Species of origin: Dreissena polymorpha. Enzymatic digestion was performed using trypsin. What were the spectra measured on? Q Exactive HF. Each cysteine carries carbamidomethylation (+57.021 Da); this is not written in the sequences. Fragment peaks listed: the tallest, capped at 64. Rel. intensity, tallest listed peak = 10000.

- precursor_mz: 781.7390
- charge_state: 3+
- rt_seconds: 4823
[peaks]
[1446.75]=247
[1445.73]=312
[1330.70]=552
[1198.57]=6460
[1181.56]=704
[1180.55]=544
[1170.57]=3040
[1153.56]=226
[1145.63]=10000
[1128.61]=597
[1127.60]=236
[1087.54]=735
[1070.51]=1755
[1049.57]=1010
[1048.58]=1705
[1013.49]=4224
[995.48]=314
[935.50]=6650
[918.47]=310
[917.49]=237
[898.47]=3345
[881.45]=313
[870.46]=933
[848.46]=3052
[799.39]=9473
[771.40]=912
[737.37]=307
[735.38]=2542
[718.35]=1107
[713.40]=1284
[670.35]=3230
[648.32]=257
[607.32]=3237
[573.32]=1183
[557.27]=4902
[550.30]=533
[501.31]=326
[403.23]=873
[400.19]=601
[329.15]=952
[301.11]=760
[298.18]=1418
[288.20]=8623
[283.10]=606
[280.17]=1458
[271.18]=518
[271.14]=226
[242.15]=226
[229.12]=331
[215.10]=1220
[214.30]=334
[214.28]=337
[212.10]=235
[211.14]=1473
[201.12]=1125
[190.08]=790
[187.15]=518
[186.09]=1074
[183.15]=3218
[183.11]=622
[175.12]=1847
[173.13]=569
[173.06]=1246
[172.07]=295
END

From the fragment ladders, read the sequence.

Neutral precursor mass: 2342.195 Da, from m/z 781.7390 at charge 3+.

y ladder from the C-terminus, baseline water + proton = 19.018:
y1 175.12: +156.10 = R
y2 288.20: +113.08 = L/I
y3 403.23: +115.03 = D
y4 550.30: +147.07 = F
y5 607.32: +57.02 = G
y6 735.38: +128.06 = Q
y7 848.46: +113.08 = L/I
y8 935.50: +87.04 = S
y9 1048.58: +113.08 = L/I
y10 1145.63: +97.05 = P
y12 1330.70: +185.07 = a gap that could be A + N, or G + Q
y13 1445.73: +115.03 = D
End of the y ladder to MH+: 897.47 = an open gap

Starting from a proton (1.007), the b series reads from the N-terminus:
b? 329.15: +328.14 = an open gap
b? 557.27: +228.12 = a gap that could be D + L/I, or E + V
b? 670.35: +113.08 = L/I
b? 799.39: +129.04 = E
b? 898.47: +99.08 = V
b? 1013.49: +115.02 = D
b? 1070.51: +57.02 = G
b? 1198.57: +128.06 = Q

From these steps alone: [328.14][228.12]LEVDGQPLSLQGFDLR. Read L as L or I.

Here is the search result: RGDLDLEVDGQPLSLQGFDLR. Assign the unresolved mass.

328.14 = RGD (calculated 328.150)
228.12 = LD (calculated 228.111)
Peptide mass: 2342.187 Da (calculated).

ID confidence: 0.99
Peaks accounted for:
m/z 175.12: y1
m/z 288.20: y2
m/z 403.23: y3
m/z 550.30: y4
m/z 607.32: y5
m/z 735.38: y6
m/z 848.46: y7
m/z 935.50: y8
m/z 1048.58: y9
m/z 1145.63: y10
m/z 573.32: y10++
m/z 1330.70: y12
m/z 1445.73: y13
m/z 329.15: b3
m/z 557.27: b5
m/z 670.35: b6
m/z 799.39: b7
m/z 898.47: b8
m/z 1013.49: b9
m/z 1070.51: b10
m/z 1198.57: b11
m/z 648.32: b12++
m/z 271.18: y2-NH3
m/z 718.35: y6-NH3
m/z 917.49: y8-H2O
m/z 918.47: y8-NH3
m/z 1128.61: y10-NH3
m/z 995.48: b9-H2O
m/z 1180.55: b11-H2O
m/z 771.40: a7
m/z 870.46: a8
m/z 1170.57: a11
m/z 173.06: GD internal
m/z 173.13: LS-CO internal
m/z 183.11: LS-H2O internal
m/z 183.15: PL-CO internal
m/z 186.09: GQ internal
m/z 201.12: LS internal
m/z 211.14: PL internal
m/z 215.10: VD internal
m/z 229.12: DL internal
m/z 242.15: LQ internal
m/z 280.17: PLS-H2O internal
m/z 298.18: PLS internal
m/z 301.11: DGQ internal
m/z 1181.56: b11-H2O isotope